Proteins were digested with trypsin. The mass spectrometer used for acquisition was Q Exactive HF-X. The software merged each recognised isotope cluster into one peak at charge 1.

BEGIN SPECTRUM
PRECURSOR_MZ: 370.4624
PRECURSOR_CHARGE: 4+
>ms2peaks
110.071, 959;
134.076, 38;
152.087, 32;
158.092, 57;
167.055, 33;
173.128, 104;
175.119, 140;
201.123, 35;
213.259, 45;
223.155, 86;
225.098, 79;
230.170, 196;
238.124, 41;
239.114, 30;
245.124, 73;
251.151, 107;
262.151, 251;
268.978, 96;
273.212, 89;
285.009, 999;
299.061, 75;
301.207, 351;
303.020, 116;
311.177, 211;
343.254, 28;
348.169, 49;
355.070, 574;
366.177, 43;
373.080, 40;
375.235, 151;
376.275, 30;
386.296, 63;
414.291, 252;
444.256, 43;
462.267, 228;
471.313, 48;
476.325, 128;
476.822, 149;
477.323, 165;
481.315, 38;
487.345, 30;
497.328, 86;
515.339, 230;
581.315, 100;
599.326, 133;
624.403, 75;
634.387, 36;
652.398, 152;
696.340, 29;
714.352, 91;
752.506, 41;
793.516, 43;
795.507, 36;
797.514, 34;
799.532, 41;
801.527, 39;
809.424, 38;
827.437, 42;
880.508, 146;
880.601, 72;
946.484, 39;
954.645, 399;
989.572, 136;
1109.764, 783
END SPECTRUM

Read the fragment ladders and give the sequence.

Neutral precursor mass: 1477.820 Da, from m/z 370.4624 at charge 4+.

Start at 19.018 (water plus a proton) and follow the y series from the C-terminus:
y1 175.119: +156.101 = R
y2 262.151: +87.032 = S
y3 375.235: +113.084 = L/I
y4 462.267: +87.032 = S
y5 599.326: +137.059 = H
y6 714.352: +115.026 = D
y7 827.437: +113.085 = L/I
Last y ion to MH+: 651.39 = a gap that this step does not resolve

We read the b series from the N-terminus, starting from a proton (1.007):
b1 301.207: +300.200 = A with the terminal +229.16
b2 414.291: +113.084 = L/I
b3 515.339: +101.048 = T
b4 652.398: +137.059 = H
b6 880.508: +228.110 = maybe D + L/I, or E + V, or M + P; order not shown

The match is the peptide [TMT6plex]-ALTHIDHSLSR. Its calculated mass is 1477.820 Da. Caveat: nothing in these steps tells L from I.

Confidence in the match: 0.99
Fragment assignments:
mz,ion
175.119,y_1
262.151,y_2
375.235,y_3
462.267,y_4
599.326,y_5
714.352,y_6
827.437,y_7
301.207,b_1
414.291,b_2
515.339,b_3
652.398,b_4
880.508,b_6
158.092,y_1-NH3
245.124,y_2-NH3
444.256,y_4-H2O
581.315,y_5-H2O
696.340,y_6-H2O
809.424,y_7-H2O
946.484,y_8-H2O
497.328,b_3-H2O
634.387,b_4-H2O
273.212,a_1
386.296,a_2
487.345,a_3
624.403,a_4
173.128,int SL-CO
201.123,int SL
223.155,int HI-CO
225.098,int HS
239.114,int TH
251.151,int HI
366.177,int HID
110.071,imm. H
230.170,whole tag